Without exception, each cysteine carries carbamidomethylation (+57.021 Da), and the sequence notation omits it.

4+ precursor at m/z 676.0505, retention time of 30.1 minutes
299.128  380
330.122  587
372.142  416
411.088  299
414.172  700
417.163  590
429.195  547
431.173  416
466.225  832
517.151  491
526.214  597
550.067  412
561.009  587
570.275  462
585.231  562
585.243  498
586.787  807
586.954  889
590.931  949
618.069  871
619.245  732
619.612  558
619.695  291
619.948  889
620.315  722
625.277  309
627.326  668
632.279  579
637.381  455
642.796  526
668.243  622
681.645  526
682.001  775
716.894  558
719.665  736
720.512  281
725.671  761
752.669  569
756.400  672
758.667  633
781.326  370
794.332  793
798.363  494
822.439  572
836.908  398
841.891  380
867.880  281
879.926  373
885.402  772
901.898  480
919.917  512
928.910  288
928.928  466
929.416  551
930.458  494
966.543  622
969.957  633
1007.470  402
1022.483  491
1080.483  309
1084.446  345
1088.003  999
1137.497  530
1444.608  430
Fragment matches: y21-H3PO4 2+ = 1088.003; y17 3+ 13C = 619.948; y16 2+ = 885.402; y18-NH3 2+ = 969.957; b5-H2O = 526.214; y17 3+ = 619.612; y17 2+ 13C = 929.416; b4 = 429.195; y19 3+ = 681.645; y17-H2O 2+ = 919.917; y14 2+ = 798.363; y15 2+ = 841.891; y17-H3PO4 2+ = 879.926; y17 2+ = 928.910
Suggested sequence: EDALDDSVSSSSVHAS(+79.97)PLASS(+79.97)PVRK (long shot, 35%); else EDALDDSVSSSSVHASPLAS(+79.97)S(+79.97)PVRK (long shot, 15%); else EDALDDSVSSSS(+79.97)VHAS(+79.97)PLASSPVRK (long shot, 15%); else EDALDDSVSSSSVHAS(+79.97)PLAS(+79.97)SPVRK (long shot, 10%)
Positional isomers that this scan does not fully resolve.

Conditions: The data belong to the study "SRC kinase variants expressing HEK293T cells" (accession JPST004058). Sample organism: Homo sapiens. Recorded for this sample: strain: HEK293T; material: cell lysate; extract: TiO2 phosphopeptide enrichment. The protease here was trypsin.